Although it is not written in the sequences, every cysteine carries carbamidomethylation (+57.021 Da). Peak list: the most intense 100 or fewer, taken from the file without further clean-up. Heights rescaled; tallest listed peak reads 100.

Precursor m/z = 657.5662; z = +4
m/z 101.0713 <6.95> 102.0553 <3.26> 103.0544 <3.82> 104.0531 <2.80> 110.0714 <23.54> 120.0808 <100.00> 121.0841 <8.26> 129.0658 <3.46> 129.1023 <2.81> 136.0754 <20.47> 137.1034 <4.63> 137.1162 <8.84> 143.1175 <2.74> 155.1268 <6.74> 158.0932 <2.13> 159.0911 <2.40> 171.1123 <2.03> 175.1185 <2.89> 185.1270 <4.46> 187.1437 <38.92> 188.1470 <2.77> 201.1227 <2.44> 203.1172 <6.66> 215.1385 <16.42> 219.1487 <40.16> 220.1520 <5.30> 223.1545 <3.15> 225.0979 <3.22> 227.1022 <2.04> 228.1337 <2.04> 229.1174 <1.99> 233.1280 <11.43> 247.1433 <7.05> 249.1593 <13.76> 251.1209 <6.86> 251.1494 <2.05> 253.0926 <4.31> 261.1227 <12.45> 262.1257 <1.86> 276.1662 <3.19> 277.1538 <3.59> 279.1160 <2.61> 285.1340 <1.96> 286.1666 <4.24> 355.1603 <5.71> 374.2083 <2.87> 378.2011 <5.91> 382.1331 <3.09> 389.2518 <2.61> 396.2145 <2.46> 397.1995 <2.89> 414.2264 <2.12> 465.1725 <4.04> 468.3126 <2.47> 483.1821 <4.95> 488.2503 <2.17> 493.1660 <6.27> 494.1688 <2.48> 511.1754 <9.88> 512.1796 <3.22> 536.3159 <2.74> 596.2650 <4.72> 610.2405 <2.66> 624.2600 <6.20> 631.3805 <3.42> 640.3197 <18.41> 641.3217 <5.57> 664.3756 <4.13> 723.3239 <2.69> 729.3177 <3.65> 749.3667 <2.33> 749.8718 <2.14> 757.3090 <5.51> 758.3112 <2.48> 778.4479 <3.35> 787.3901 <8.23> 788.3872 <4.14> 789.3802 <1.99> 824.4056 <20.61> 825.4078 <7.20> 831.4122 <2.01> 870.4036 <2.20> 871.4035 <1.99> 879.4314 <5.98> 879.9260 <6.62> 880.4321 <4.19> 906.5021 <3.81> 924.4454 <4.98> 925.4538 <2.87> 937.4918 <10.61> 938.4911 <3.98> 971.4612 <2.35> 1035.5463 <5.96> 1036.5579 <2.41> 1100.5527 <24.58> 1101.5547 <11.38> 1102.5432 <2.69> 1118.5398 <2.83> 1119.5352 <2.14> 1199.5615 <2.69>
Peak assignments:
ion	m/z
y1 +K(+8.01)	155.1268
y2 +M	286.1666
y3 +Q	414.2264
y5 +PE	640.3197
y6 +F	787.3901
y7 +H	924.4454
y9 +FQ	1199.5615
y12^2 +INA	749.3667
y14^2 +PY	879.4314
b2 +FV	247.1433
b6	757.3090
b7 +I	870.4036
y1-18	137.1162
y3-18	396.2145
y3-17	397.1995
a2	219.1487
a6	729.3177
VE-28 internal	201.1227
HI-28 internal	223.1545
DH-28 internal	225.0979
PE internal	227.1022
IN internal	228.1337
VE internal	229.1174
PY-28 internal	233.1280
YI-28 internal	249.1593
HI internal	251.1494
DH internal	253.0926
PY internal	261.1227
YI internal	277.1538
HF internal	285.1340
PEQ internal	355.1603
IPY internal	374.2083
EDH internal	382.1331
PYIN internal	488.2503
EEDH internal	511.1754
immonium Q	101.0713
immonium E	102.0553
immonium M	104.0531
immonium H	110.0714
immonium F	120.0808
immonium Y	136.0754
immonium F M+1	121.0841
a2 M+1	220.1520
PY internal M+1	262.1257
EEDH internal M+1	512.1796
y5 M+1	641.3217
y12^2 M+1	749.8718
b6 M+1	758.3112
y6 M+1	788.3872
b7 M+1	871.4035
y14^2 M+1	879.9260
y14^2 M+2	880.4321
y7 M+1	925.4538
Ranked matches: {"FVEEDHIPYINAFQHFPEQMK(+8.01)": "very strong, 98%"}
Chemical formula: C116[13C]6H171N27[15N]2O34S
Calculated monoisotopic mass: 2626.2406 Da
Error: -1.9 ppm
Explained intensity: 61%
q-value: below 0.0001
Protein match: TATA box-binding protein-associated factor RNA polymerase I subunit B (TAF1B, Q53T94)
Protein positions: 237-257
Organism: Homo sapiens

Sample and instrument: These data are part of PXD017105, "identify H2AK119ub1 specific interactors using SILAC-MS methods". The origin of the sample is Homo sapiens. Sample details: strain: HEK293T; material: nuclear extract pull-down; extract: mononucleosome pull-down, in-gel digest; bait: H2AK119ub1 mononucleosome and unmodified H2A mononucleosome mixed. The proteins were cleaved with trypsin. The peptide ions were fragmented by HCD; the mass spectrometer was Q Exactive.